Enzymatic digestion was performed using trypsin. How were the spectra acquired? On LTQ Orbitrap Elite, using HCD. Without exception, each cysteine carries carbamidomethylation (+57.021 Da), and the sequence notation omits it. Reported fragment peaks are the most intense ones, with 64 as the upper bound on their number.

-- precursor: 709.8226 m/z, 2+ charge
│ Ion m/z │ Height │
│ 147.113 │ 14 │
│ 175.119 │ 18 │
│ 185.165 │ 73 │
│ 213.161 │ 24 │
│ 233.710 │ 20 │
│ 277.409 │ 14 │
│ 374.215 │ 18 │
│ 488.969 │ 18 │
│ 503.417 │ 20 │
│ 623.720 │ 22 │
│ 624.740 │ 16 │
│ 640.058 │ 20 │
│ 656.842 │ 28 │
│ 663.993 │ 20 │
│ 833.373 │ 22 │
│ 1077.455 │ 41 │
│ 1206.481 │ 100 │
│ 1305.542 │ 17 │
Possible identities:
#1 LVEDENTEDAQR - 0.99
PTMs: none
Intensity explained: 62%
Bond coverage: 6 of 11
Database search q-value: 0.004
Residues the ladder does not order: D4-E5, N6-D9, A10-Q11
Peak assignments: y1 (175.119); a2 (185.165); b2 (213.161); y3 (374.215); y7 (833.373); y9 (1077.455); y10 (1206.481); y11 (1305.542)